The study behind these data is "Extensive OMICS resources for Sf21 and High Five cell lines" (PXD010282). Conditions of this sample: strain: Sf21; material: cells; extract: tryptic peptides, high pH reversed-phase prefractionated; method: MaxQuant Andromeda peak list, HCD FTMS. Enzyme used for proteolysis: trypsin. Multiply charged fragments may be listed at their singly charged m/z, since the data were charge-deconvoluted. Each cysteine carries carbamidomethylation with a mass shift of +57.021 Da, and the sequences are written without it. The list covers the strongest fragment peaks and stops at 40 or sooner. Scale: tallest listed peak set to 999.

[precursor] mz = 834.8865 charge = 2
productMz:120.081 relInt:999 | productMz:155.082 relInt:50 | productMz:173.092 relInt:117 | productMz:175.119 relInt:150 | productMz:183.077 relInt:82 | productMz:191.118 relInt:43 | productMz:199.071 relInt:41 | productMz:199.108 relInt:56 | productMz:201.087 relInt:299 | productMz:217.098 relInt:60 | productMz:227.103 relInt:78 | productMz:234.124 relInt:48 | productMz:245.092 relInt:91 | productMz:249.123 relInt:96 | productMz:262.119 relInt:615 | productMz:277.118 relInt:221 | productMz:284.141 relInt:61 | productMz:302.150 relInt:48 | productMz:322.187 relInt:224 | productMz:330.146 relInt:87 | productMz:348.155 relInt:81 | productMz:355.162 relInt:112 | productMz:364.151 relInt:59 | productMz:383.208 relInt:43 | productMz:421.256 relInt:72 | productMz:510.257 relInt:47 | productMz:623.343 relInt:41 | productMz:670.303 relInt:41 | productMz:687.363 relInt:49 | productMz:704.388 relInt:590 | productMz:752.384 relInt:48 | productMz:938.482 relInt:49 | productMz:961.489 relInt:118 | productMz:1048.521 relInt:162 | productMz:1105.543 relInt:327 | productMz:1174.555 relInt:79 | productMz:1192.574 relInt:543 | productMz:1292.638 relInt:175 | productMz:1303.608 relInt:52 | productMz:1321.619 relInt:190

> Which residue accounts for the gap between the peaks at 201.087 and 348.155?
Between the peaks lies a gap of 147.068, matching phenylalanine (F), for which the residue mass is 147.068.

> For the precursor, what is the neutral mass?
1667.758 Da, which is the difference m/z − 1.00728 multiplied by 2.

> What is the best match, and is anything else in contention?
- EAFESGSQEPWVFR (confident)

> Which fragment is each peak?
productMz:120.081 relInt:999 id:Imm-F | productMz:155.082 relInt:50 id:unknown | productMz:173.092 relInt:117 id:a2 | productMz:175.119 relInt:150 id:y1 | productMz:183.077 relInt:82 id:b2-H2O | productMz:191.118 relInt:43 id:unknown | productMz:199.071 relInt:41 id:unknown | productMz:199.108 relInt:56 id:EP-CO internal | productMz:201.087 relInt:299 id:b2 | productMz:217.098 relInt:60 id:unknown | productMz:227.103 relInt:78 id:EP internal | productMz:234.124 relInt:48 id:unknown | productMz:245.092 relInt:91 id:unknown | productMz:249.123 relInt:96 id:FE-CO internal | productMz:262.119 relInt:615 id:unknown | productMz:277.118 relInt:221 id:FE internal | productMz:284.141 relInt:61 id:PW internal | productMz:302.150 relInt:48 id:unknown | productMz:322.187 relInt:224 id:y2 | productMz:330.146 relInt:87 id:b3-H2O | productMz:348.155 relInt:81 id:b3 | productMz:355.162 relInt:112 id:QEP internal | productMz:364.151 relInt:59 id:FES internal | productMz:383.208 relInt:43 id:PWV internal | productMz:421.256 relInt:72 id:y3 | productMz:510.257 relInt:47 id:unknown | productMz:623.343 relInt:41 id:unknown | productMz:670.303 relInt:41 id:unknown | productMz:687.363 relInt:49 id:y5-NH3 | productMz:704.388 relInt:590 id:y5 | productMz:752.384 relInt:48 id:unknown | productMz:938.482 relInt:49 id:unknown | productMz:961.489 relInt:118 id:y7 | productMz:1048.521 relInt:162 id:y8 | productMz:1105.543 relInt:327 id:y9 | productMz:1174.555 relInt:79 id:y10-H2O | productMz:1192.574 relInt:543 id:y10 | productMz:1292.638 relInt:175 id:unknown | productMz:1303.608 relInt:52 id:y11-H2O | productMz:1321.619 relInt:190 id:y11

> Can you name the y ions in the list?
y1, y2, y3, y5, y7, y8, y9, y10 and y11.

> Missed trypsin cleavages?
No missed cleavages.

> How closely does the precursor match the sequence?
Since the calculated m/z is 834.8863, the error works out to +0.3 ppm.